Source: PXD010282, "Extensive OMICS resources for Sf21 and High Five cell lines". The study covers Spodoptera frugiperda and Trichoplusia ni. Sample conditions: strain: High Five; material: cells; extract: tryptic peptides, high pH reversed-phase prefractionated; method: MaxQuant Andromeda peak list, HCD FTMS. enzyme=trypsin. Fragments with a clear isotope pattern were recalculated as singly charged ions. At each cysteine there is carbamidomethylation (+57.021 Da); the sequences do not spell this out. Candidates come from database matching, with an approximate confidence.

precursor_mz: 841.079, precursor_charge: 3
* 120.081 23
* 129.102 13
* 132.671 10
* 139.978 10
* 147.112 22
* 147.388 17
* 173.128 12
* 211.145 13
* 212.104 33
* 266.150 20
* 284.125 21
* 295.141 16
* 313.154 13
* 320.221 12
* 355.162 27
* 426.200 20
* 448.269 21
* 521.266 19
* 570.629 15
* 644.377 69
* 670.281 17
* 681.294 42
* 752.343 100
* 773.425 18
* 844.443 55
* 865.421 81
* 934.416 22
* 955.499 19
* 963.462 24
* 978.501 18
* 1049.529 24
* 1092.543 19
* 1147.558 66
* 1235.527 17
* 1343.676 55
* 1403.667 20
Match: FTSEPSDAVIAPGEAALLACSATSR [fairly confident]
PTMs: only the fixed ones | Calculated mass: 2520.2166 Da | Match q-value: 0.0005 | Protein match: Hemolin (LOC113504177, A0A7E5WPS0) | Protein positions: 40-64 | Taxon: Trichoplusia ni | Stretches of unproven order: F1-V9, I10-A11, P12-A15, S21-R25
Marked peaks:
* 120.081 23 "immonium F"
* 129.102 13 "n/a"
* 132.671 10 "n/a"
* 139.978 10 "n/a"
* 147.112 22 "n/a"
* 147.388 17 "n/a"
* 173.128 12 "n/a"
* 211.145 13 "n/a"
* 212.104 33 "n/a"
* 266.150 20 "n/a"
* 284.125 21 "int PGE"
* 295.141 16 "n/a"
* 313.154 13 "n/a"
* 320.221 12 "n/a"
* 355.162 27 "int APGE"
* 426.200 20 "int PGEAA"
* 448.269 21 "n/a"
* 521.266 19 "y5"
* 570.629 15 "n/a"
* 644.377 69 "n/a"
* 670.281 17 "n/a"
* 681.294 42 "y6"
* 752.343 100 "y7"
* 773.425 18 "n/a"
* 844.443 55 "n/a"
* 865.421 81 "y8"
* 934.416 22 "b9"
* 955.499 19 "n/a"
* 963.462 24 "n/a"
* 978.501 18 "y9"
* 1049.529 24 "y10"
* 1092.543 19 "n/a"
* 1147.558 66 "n/a"
* 1235.527 17 "n/a"
* 1343.676 55 "n/a"
* 1403.667 20 "y14"